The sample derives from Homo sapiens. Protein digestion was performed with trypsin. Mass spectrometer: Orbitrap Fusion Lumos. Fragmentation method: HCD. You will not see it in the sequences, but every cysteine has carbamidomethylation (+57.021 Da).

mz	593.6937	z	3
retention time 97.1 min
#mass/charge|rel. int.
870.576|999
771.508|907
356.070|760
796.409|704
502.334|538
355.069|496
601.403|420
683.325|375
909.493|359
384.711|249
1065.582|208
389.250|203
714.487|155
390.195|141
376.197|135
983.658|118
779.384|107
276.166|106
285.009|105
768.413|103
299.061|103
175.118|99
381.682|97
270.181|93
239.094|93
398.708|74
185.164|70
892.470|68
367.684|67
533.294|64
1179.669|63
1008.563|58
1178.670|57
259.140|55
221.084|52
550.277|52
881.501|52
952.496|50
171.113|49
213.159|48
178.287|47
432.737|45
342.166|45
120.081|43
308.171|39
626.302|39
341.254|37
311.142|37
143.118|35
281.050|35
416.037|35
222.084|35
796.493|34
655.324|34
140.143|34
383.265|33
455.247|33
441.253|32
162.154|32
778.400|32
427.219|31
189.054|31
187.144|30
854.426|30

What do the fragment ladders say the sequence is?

The precursor's neutral mass is 1778.059 Da, given m/z 593.6937 and charge 3+.

y series, read from the C-terminus, beginning at water plus a proton (19.018):
y1 175.118: +156.100 = R
y2 276.166: +101.048 = T
y3 389.250: +113.084 = L/I
y4 502.334: +113.084 = L/I
y5 601.403: +99.069 = V
y6 714.487: +113.084 = L/I
y7 771.508: +57.021 = G
y8 870.576: +99.068 = V
y9 983.658: +113.082 = L/I
Beyond the last y ion, up to the whole peptide (MH+): 795.41 = residues left unassigned

For the b series, read from the N-terminus and start from a proton (1.007):
b2 171.113: +170.106 = perhaps A + V, or G + L/I (order unknown)
b3 308.171: +137.058 = H
b? 683.325: +375.154 = residues left unassigned
b? 796.409: +113.084 = L/I
b? 909.493: +113.084 = L/I
b? 1008.563: +99.070 = V
b? 1065.582: +57.019 = G
b? 1178.670: +113.088 = L/I

Result: <gap 170.106>H<gap 375.154>LLVGLVLLTR, incomplete where a mass is shown. L = Leu or Ile.

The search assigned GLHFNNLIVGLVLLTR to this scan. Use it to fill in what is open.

170.106 = GL (calculated 170.106)
375.154 = FNN (calculated 375.154)
Peptide mass: 1778.057 Da (calculated).

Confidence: confident
Peak assignments: y1 175.118, y2 276.166, y3 389.250, y4 502.334, y5 601.403, y6 714.487, y7 771.508, y8 870.576, y9 983.658, b2 171.113, b3 308.171, b6 683.325, b6++ 342.166, b7 796.409, b7++ 398.708, b8 909.493, b9 1008.563, b10 1065.582, b10++ 533.294, b11 1178.670, y2-NH3 259.140, b7-H2O 778.400, b7-NH3 779.384, b7-NH3++ 390.195, b8-NH3 892.470, a2 143.118, a7 768.413, a8 881.501, internal IV-CO 185.164, internal IV 213.159, internal IVG 270.181, internal LIVG 383.265, Imm-F 120.081, b11 M+1 1179.669